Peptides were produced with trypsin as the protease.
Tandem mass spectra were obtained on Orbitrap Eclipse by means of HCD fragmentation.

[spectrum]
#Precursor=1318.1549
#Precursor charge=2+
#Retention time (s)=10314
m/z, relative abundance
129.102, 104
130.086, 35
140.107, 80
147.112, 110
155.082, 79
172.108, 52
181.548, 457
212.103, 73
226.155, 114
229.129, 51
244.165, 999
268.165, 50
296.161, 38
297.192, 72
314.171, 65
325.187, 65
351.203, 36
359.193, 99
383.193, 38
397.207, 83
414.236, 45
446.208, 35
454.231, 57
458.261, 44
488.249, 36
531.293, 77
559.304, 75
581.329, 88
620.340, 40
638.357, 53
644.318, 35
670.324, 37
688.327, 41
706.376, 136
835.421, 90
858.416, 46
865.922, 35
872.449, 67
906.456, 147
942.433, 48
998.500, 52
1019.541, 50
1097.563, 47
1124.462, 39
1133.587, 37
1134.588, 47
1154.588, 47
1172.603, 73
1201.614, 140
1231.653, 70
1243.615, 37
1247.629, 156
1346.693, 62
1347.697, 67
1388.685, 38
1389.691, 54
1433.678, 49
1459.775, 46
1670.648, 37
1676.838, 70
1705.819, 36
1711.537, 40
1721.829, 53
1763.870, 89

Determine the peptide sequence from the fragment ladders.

From precursor m/z 1318.1549 and charge 2+, the neutral mass comes to 2634.295 Da.

y ions, from the C-terminus, starting at water plus a proton (19.018):
y1 147.112: +128.094 = K
y2 244.165: +97.053 = P
y3 359.193: +115.028 = D
y4 458.261: +99.068 = V
y5 559.304: +101.043 = T
y6 706.376: +147.072 = F
y7 835.421: +129.045 = E
y8 906.456: +71.035 = A
y9 1019.541: +113.085 = L/I
y10 1133.587: +114.046 = N
y11 1247.629: +114.042 = N
y12 1346.693: +99.064 = V
y13 1459.775: +113.082 = L/I
y15 1676.838: +217.063 = a gap that may be C(+57.02) + G (this step gives no order)
y16 1763.870: +87.032 = S
Beyond the last y ion, up to the whole peptide (MH+): 871.43 = an open gap

b ladder as read from the N-terminus, with a proton (1.007) as the base:
b ion 446.208: +445.201 = an open gap
b ion 688.327: +242.119 = a gap that may be E + L/I, or K + N, or N + Q (this step gives no order)
b ion 872.449: +184.122 = a gap that may be A + L/I (this step gives no order)
b ion 1388.685: +516.236 = an open gap

So far the sequence reads (445.201 Da)(242.119 Da)(184.122 Da)S(217.063 Da)LVNNLAEFTVDPK, with masses in place of the unread parts. Any L could be I.

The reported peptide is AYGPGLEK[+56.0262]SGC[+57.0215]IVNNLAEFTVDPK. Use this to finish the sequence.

445.201 Da is AYGPG, whose residues add up to 445.196.
242.119 Da is LE, whose residues add up to 242.127.
184.122 Da is K[+56.0262], whose residues add up to 184.121.
217.063 Da is GC[+57.0215], whose residues add up to 217.052.
Calculated mass 2634.300 Da; observed 2634.295 Da.

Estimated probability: 0.90
Peak identities:
129.102 y1-H2O
130.086 y1-NH3
147.112 y1
155.082 int GP
212.103 int GPG
226.155 y2-H2O
244.165 y2
268.165 int PGL
296.161 int EK[+56.0262]-H2O
314.171 int EK[+56.0262]
325.187 int GPGL
359.193 y3
397.207 int PGLE
446.208 b5
458.261 y4
559.304 y5
581.329 int PGLEK[+56.0262]
670.324 b7-H2O
688.327 b7
706.376 y6
835.421 y7
872.449 b8
906.456 y8
998.500 b10-H2O
1019.541 y9
1133.587 y10
1134.588 y10 M+1
1172.603 y21^2
1247.629 y11
1346.693 y12
1347.697 y12 M+1
1388.685 b13
1389.691 b13 M+1
1459.775 y13
1676.838 y15
1763.870 y16